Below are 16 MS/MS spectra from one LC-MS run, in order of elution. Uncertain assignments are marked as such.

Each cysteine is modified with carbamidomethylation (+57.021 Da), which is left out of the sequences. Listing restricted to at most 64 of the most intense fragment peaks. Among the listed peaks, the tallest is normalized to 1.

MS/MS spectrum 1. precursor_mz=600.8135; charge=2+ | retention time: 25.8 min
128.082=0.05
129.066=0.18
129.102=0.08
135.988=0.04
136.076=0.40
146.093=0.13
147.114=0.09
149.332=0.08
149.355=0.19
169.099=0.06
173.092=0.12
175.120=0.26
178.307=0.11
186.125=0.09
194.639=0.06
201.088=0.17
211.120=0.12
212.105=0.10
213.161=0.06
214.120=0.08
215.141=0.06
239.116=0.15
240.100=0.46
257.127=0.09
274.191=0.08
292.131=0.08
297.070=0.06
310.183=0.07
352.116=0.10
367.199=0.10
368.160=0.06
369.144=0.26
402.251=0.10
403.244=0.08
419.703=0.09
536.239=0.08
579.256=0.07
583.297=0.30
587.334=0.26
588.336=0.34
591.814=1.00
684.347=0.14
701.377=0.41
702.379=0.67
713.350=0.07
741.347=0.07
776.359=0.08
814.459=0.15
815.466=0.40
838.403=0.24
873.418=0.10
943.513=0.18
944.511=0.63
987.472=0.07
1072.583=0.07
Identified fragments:
175.120: y1
402.251: y3
587.334: y5
701.377: y6
814.459: y7
943.513: y8
257.127: b2
684.347: y6-NH3
239.116: b2-H2O
240.100: b2-NH3
368.160: b3-H2O
369.144: b3-NH3
591.814: p-NH3(2+)
588.336: y5 isotope
702.379: y6 isotope
815.466: y7 isotope
944.511: y8 isotope
Interpretation: QQELNGQNLR with an M+1 precursor
Confidence: 0.99
Could also be: none found
Order not fixed by the main ion series: G6-Q7, N8-L9

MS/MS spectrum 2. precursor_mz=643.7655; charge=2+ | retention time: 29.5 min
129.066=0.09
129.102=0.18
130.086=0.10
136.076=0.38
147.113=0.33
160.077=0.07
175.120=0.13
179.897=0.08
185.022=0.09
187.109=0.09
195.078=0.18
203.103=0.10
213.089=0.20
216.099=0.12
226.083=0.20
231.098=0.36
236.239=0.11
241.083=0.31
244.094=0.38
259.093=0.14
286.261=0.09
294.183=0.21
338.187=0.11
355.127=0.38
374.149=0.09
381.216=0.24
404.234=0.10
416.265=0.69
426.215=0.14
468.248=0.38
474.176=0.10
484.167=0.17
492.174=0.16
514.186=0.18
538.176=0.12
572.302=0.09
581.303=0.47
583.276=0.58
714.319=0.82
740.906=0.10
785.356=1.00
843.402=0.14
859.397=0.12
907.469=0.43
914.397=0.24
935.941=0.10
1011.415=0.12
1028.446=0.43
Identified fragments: -
Interpretation: no peptide assigned

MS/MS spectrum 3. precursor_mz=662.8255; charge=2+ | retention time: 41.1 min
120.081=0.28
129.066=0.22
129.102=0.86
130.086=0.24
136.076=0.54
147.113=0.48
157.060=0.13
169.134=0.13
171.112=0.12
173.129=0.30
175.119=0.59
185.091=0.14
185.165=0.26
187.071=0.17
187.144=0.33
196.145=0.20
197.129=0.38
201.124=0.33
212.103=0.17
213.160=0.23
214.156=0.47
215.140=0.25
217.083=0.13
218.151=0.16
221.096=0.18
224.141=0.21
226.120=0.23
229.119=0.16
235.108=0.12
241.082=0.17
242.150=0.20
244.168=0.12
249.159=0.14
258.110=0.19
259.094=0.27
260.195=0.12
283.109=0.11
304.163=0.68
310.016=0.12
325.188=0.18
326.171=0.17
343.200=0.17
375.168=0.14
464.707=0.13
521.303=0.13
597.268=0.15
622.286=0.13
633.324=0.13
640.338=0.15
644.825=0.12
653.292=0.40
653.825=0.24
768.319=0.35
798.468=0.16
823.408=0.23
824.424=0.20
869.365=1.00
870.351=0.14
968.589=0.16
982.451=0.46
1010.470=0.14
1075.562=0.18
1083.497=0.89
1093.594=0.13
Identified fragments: -
Interpretation: no peptide assigned

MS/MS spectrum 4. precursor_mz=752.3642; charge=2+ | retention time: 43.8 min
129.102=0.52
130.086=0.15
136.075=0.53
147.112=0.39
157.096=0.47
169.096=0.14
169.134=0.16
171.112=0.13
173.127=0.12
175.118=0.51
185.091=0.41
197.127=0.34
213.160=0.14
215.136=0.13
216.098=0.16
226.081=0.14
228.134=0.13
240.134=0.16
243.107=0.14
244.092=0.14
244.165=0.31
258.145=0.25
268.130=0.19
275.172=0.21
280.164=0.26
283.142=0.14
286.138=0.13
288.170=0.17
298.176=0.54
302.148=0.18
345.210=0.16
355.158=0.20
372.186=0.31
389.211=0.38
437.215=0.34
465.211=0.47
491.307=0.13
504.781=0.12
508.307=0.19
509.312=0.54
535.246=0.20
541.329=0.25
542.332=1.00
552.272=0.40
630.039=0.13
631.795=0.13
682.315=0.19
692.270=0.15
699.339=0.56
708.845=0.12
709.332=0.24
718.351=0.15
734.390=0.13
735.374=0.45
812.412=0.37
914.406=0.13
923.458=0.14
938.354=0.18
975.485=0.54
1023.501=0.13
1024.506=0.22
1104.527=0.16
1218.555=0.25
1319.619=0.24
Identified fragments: -
Interpretation: unidentified

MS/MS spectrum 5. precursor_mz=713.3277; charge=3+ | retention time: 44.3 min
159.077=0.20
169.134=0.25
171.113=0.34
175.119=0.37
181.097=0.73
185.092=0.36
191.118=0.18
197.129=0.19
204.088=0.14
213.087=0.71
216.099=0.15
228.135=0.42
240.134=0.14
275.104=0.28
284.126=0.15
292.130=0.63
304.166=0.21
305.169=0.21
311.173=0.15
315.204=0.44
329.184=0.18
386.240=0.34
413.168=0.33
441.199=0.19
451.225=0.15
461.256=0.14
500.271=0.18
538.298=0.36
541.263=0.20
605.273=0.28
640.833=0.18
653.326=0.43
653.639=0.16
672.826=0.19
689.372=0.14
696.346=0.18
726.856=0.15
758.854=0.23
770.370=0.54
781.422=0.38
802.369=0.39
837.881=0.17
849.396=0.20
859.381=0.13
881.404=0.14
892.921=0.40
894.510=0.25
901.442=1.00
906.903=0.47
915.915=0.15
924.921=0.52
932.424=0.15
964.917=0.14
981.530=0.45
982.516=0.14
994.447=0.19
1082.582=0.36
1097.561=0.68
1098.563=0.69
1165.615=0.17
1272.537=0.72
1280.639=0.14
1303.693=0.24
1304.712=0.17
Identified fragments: -
Interpretation: none found

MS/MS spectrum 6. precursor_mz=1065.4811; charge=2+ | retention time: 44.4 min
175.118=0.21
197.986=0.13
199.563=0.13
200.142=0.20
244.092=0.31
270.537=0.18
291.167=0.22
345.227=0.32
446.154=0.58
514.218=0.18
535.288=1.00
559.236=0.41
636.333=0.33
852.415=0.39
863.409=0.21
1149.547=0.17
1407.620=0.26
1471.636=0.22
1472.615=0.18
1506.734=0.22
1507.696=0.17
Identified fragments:
291.167: y3
535.288: y5
636.333: y6
852.415: y8
1471.636: y14
446.154: b4
559.236: b5
244.092: int. EN
Interpretation: DSENIVSM(ox)N(deam)AAQSETPFGSK with an M+1 precursor
Confidence: 0.70
Could also be: DSENIVSM(ox)NAAQ(deam)SETPFGSK with an M+1 precursor (0.15)

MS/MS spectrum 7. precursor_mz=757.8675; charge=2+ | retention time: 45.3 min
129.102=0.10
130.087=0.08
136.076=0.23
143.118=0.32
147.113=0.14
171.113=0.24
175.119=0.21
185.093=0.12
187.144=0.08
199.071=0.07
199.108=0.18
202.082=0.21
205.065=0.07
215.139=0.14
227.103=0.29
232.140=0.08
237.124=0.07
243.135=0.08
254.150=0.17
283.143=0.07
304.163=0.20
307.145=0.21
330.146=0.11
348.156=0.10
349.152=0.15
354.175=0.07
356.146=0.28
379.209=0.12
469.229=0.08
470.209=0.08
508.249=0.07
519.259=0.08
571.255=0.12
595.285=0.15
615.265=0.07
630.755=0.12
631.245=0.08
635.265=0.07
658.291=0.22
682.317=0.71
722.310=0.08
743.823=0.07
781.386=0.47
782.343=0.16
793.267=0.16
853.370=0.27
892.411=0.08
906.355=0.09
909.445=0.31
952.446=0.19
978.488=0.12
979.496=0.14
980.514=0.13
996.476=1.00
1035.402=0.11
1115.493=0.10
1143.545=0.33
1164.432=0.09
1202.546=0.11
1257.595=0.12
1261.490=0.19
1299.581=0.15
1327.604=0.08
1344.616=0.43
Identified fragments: -
Interpretation: unassigned

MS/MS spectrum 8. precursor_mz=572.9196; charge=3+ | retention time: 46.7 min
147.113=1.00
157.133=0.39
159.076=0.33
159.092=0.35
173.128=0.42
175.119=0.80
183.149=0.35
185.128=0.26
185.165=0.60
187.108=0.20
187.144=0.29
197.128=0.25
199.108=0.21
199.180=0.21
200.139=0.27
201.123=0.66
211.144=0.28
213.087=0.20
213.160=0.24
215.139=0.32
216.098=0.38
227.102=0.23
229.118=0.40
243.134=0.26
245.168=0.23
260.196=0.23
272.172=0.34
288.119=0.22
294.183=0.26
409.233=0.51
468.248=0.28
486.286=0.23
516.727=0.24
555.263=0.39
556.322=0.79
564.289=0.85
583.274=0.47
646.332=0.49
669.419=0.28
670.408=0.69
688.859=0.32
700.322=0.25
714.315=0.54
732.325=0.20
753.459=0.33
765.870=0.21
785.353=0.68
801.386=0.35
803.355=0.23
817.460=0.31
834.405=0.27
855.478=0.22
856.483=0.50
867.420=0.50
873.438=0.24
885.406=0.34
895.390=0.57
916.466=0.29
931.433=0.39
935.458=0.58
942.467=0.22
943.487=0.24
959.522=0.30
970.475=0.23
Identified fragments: -
Interpretation: no peptide assigned

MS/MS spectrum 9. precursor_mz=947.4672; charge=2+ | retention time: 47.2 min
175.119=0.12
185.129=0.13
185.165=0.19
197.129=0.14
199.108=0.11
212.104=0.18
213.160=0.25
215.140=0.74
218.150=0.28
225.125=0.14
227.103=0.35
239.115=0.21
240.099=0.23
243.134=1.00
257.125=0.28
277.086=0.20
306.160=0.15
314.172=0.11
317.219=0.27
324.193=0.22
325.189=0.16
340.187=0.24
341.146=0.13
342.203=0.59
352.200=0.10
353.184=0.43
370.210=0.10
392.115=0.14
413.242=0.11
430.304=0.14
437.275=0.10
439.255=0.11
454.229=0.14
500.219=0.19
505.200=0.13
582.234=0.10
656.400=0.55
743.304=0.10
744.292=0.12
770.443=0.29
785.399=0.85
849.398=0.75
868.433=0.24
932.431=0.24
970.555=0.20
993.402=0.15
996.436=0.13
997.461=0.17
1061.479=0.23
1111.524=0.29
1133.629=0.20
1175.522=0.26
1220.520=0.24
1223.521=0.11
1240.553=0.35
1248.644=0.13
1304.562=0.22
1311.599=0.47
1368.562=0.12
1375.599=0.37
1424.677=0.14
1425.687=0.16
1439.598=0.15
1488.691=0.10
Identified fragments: -
Interpretation: no peptide assigned

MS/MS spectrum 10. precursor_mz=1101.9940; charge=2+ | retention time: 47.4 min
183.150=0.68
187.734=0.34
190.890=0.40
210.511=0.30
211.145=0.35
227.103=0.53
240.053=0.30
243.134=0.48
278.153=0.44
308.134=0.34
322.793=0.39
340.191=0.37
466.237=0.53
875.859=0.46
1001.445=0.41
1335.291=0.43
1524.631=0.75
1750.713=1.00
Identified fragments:
466.237: y3
1001.445: y8
1524.631: y12
1750.713: y14
875.859: y14(2+)
243.134: b2
340.191: b3
183.150: int. PL-CO
211.145: int. PL
227.103: int. EP
Interpretation: IEPLPEYECAAYGQ(deam)DQYR
Confidence: 0.70
Could also be: IEPLPEYECAAYGQDQ(deam)YR (0.10)
Same sequence; the site is what is uncertain.

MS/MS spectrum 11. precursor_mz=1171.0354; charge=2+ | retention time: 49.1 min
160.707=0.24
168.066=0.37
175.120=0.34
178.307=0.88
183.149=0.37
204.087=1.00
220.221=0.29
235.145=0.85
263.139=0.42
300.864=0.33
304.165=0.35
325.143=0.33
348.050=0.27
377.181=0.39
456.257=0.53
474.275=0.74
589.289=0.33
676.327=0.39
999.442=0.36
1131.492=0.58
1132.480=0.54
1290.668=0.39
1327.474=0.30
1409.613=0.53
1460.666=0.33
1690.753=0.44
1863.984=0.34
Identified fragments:
175.120: y1
304.165: y2
474.275: y4
589.289: y5
676.327: y6
1409.613: y12
263.139: b2
377.181: b3
456.257: y4-H2O
1131.492: y10-CH4SO
1690.753: y15-CH4SO
235.145: a2
Interpretation: YVNPLTEDTLDQM(ox)ESDGIER
Confidence: 0.90
Could also be: none found
Precursor mass error: +5.8 ppm | Order not fixed by the main ion series: Y1-V2, P4-D8, T9-E14, G17-I18

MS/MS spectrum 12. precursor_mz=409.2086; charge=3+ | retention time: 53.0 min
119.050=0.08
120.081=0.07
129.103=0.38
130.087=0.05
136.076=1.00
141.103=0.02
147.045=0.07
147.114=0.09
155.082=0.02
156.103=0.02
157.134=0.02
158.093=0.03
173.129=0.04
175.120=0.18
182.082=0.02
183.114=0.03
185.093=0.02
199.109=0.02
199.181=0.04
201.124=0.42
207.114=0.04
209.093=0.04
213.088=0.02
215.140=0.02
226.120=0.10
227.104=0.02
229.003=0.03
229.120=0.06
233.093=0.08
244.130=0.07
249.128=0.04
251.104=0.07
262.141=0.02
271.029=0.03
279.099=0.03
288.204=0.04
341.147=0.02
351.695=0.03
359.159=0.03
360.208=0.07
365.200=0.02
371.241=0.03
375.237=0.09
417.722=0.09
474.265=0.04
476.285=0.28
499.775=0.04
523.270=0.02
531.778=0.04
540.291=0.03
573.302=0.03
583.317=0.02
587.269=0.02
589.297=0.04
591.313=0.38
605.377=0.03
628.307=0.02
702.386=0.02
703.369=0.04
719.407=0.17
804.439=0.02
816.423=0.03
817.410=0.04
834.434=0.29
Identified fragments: -
Interpretation: not identified

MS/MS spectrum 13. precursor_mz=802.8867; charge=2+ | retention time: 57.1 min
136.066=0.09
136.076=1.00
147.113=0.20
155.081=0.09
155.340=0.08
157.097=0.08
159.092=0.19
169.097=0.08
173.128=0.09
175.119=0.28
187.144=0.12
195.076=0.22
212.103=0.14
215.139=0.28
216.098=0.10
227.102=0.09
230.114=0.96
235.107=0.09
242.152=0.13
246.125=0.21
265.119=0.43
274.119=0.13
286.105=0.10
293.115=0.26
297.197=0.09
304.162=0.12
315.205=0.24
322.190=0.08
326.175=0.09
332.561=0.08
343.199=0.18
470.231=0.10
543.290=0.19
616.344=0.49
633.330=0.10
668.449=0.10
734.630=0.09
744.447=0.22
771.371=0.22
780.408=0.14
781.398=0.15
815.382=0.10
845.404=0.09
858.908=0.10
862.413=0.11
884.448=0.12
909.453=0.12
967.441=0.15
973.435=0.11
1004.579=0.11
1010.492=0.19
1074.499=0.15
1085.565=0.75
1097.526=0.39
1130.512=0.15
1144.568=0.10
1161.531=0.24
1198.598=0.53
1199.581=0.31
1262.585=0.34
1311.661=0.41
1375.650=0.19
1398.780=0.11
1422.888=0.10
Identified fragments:
175.119: y1
322.190: y2
973.435: y7
1074.499: y8
1161.531: y9
1262.585: y10
1375.650: y11
230.114: b2
343.199: b3
780.408: y6-CH4SO
909.453: y7-CH4SO
1097.526: y9-CH4SO
1311.661: y11-CH4SO
212.103: b2-H2O
326.175: b3-NH3
315.205: a3
Interpretation: TQLTSTEFM(ox)D(me)VFR
Confidence: 0.50
Could also be: TQLTSTE(me)FM(ox)DVFR (0.35)
Same sequence; the site is what is uncertain.

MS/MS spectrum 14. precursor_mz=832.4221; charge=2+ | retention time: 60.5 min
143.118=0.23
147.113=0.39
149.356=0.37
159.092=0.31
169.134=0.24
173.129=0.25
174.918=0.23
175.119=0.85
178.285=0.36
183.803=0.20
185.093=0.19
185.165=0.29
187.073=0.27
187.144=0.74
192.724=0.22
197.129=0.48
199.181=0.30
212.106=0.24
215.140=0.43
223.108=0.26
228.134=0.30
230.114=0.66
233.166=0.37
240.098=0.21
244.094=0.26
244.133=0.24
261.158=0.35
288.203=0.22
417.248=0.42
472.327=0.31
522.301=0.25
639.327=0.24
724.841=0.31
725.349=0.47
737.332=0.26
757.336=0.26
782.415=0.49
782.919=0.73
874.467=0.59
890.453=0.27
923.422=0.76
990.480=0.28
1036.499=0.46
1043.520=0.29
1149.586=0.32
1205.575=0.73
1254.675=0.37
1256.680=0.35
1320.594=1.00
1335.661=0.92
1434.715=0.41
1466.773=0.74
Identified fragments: -
Interpretation: no confident match

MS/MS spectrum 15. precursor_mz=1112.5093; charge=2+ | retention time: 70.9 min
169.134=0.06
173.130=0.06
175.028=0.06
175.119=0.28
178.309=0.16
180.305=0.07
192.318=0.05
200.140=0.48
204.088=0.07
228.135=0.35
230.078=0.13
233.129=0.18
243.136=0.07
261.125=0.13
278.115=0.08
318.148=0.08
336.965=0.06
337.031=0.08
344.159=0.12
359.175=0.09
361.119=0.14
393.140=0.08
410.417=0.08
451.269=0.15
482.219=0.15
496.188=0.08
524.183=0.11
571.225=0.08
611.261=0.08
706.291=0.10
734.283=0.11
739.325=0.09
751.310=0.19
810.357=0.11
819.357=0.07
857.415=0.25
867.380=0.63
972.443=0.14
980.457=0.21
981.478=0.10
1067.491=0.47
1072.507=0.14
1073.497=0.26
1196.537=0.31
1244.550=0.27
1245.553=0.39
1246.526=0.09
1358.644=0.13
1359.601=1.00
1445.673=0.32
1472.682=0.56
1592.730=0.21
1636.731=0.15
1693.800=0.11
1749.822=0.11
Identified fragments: -
Interpretation: unidentified

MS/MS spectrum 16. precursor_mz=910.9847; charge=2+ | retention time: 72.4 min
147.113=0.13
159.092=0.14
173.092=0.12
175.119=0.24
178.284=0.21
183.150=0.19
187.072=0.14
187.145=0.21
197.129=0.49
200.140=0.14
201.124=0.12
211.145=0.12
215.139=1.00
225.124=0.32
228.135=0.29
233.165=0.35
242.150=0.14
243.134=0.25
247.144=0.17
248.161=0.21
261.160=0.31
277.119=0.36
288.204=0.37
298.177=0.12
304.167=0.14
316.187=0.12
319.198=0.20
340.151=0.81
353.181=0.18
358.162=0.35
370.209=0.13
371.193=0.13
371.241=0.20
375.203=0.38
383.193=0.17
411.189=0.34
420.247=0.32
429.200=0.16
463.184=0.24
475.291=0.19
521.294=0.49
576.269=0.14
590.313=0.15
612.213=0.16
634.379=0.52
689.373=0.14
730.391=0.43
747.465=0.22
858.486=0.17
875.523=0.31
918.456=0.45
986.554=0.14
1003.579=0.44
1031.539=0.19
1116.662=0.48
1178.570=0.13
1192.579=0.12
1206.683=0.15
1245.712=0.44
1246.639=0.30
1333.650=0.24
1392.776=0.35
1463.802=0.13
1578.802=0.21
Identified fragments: -
Interpretation: unassigned

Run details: The proteins underwent trypsin digestion. Data were collected on Orbitrap Fusion Lumos.